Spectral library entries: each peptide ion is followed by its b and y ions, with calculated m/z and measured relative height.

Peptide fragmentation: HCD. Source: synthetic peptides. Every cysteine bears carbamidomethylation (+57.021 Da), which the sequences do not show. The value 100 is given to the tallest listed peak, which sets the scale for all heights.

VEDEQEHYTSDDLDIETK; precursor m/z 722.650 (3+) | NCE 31
147.113 26 y_1
229.118 81 b_2
248.160 33 y_2
344.145 13 b_3
377.203 17 y_3
490.287 20 y_4
605.314 16 y_5
718.398 16 y_6
718.831 13 y_12^2
833.425 14 y_7
867.348 7 b_7
911.903 14 y_15^2
948.452 9 y_8
969.416 100 y_16^2
1033.937 61 y_17^2
1035.484 16 y_9
1136.532 20 y_10
1299.595 16 y_11
1448.545 8 b_12

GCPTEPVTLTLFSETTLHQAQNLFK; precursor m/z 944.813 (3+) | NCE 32
147.113 14 y_1
218.059 52 b_2
294.181 15 y_2
416.160 8 b_4
521.308 20 y_4
545.202 16 b_5
720.404 28 y_6
758.891 11 y_13^2
832.426 22 y_14^2
848.462 24 y_7
888.968 17 y_15^2
939.491 29 y_16^2
985.521 51 y_8
1046.557 27 y_18^2
1098.605 12 y_9
1144.618 100 y_20^2
1209.139 11 y_21^2
1300.701 30 y_11
1308.189 12 y_23^2
1429.743 18 y_12
1516.775 37 y_13
1663.844 41 y_14

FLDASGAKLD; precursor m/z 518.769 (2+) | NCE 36
134.045 8 y_1
247.129 10 y_2
261.160 57 b_2
375.224 79 y_3
376.187 55 b_3
446.261 18 y_4
503.282 31 y_5
590.314 46 y_6
661.352 40 y_7
776.378 100 y_8
889.463 18 y_9

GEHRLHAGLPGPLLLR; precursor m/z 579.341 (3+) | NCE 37
175.119 27 y_1
187.071 5 b_2
288.203 4 y_2
297.161 3 b_5^2
306.216 19 y_5^2
365.691 28 b_6^2
383.253 20 y_7^2
401.209 18 b_7^2
401.287 11 y_3
429.720 74 b_8^2
480.231 11 b_4
486.262 12 b_9^2
514.371 7 y_4
563.299 10 b_11^2
593.315 7 b_5
611.424 24 y_5
668.445 49 y_6
730.374 9 b_6
765.498 100 y_7
858.433 15 b_8
935.604 7 y_9
971.517 17 b_9
1006.641 5 y_10

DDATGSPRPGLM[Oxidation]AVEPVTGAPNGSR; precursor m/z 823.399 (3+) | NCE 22
231.061 9 b_2
302.098 8 b_3
403.146 17 b_4
478.251 80 y_10^2
530.268 21 y_5
601.305 10 y_6
643.296 29 b_13^2
658.327 27 y_7
692.830 35 b_14^2
757.351 49 b_15^2
759.374 34 y_8
955.496 100 y_10
961.499 31 y_19^2
1033.526 13 y_21^2
1084.050 14 y_22^2
1084.538 32 y_11
1513.695 26 b_15

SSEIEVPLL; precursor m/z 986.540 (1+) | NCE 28
175.071 3 b_2
245.186 6 y_2
304.114 28 b_3
342.239 100 y_3
417.198 29 b_4
441.307 17 y_4
546.241 86 b_5
645.309 39 b_6
742.362 6 b_7
855.446 7 b_8

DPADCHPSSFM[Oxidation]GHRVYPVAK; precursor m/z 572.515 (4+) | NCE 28
147.113 23 y_1
213.087 24 b_2
218.150 11 y_2
284.124 14 b_3
399.151 4 b_4
414.271 2 y_4
531.273 49 y_14^3
576.959 12 y_15^3
630.303 25 y_16^3
668.645 33 y_17^3
692.324 100 y_18^3
704.364 12 y_12^2
724.675 8 y_19^3
747.880 10 y_13^2
796.406 47 y_14^2
864.936 3 y_15^2

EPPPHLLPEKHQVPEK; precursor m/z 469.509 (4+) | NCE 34
147.113 100 y_1
187.108 6 y_3^2
227.103 32 b_2
276.155 8 y_2
369.201 35 y_6^2
373.208 72 y_3
433.248 19 y_7^2
472.277 16 y_4
485.609 55 y_12^3
497.769 7 y_8^2
517.960 46 y_13^3
546.296 65 y_9^2
550.310 61 y_14^3
600.335 20 y_5
602.838 13 y_10^2
638.346 11 b_11^2
659.380 21 y_11^2
727.909 18 y_12^2
737.394 37 y_6
751.909 11 b_13^2
776.436 8 y_13^2
784.435 18 b_7
865.489 9 y_7
1091.584 13 y_9
1204.668 9 y_10

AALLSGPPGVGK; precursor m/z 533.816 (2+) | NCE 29
143.081 11 b_2
147.113 1 y_1
204.134 12 y_2
256.166 95 b_3
277.668 1 y_6^2
303.203 2 y_3
306.179 1 y_7^2
349.695 1 y_8^2
360.224 2 y_4
369.250 12 b_4
406.237 5 y_9^2
456.282 6 b_5
457.277 6 y_5
462.779 4 y_10^2
498.298 1 y_11^2
513.303 2 b_6
554.330 30 y_6
610.356 1 b_7
611.351 45 y_7
698.383 100 y_8
707.409 1 b_8
764.430 1 b_9
811.467 32 y_9
863.499 1 b_10
920.520 1 b_11
924.551 5 y_10
995.588 1 y_11